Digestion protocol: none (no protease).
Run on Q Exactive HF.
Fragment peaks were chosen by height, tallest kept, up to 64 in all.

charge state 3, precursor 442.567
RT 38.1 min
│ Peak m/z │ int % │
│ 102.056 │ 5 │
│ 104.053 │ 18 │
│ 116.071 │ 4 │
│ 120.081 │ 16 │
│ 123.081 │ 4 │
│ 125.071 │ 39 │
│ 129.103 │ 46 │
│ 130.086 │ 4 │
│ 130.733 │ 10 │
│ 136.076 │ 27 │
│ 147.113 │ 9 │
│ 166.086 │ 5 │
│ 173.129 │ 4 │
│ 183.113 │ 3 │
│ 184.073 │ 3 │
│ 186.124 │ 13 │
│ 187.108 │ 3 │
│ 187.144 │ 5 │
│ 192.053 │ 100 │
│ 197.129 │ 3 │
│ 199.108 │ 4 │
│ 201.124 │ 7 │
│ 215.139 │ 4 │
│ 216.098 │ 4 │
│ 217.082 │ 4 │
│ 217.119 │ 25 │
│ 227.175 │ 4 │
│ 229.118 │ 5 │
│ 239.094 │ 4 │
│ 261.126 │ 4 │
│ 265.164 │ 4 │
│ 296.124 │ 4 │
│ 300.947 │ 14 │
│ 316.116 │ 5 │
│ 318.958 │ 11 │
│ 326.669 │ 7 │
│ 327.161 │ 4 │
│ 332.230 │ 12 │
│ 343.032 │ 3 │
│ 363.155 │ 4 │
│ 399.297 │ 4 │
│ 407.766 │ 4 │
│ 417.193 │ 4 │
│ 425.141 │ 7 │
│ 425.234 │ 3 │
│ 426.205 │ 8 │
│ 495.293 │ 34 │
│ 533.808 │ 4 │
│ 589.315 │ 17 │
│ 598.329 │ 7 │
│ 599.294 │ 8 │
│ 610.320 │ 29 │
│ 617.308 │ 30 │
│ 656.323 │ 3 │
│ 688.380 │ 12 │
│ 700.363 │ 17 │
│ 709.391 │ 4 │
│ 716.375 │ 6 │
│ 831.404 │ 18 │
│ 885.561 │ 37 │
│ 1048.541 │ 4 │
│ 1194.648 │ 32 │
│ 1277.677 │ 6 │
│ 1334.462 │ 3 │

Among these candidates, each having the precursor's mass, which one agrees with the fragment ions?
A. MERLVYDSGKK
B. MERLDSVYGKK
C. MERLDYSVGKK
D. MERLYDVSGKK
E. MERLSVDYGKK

Answer E: MERLSVDYGKK. Series b and y, matched ions: 4 for A, 6 for B, 4 for C, 4 for D and 10 for E.

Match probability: 99%
Explained peaks: 129.103 y(1)-18, 495.293 y(4), 1194.648 y(10), 617.308 b(5), 610.320 y(5), 136.076 Imm-Y, 104.053 Imm-M, 831.404 b(7), 589.315 y(10)-17^2, 332.230 y(3), 688.380 a(6), 147.113 y(1), 599.294 b(5)-18, 716.375 b(6), 102.056 Imm-E, 130.086 y(1)-17, 709.391 y(6), 417.193 b(3)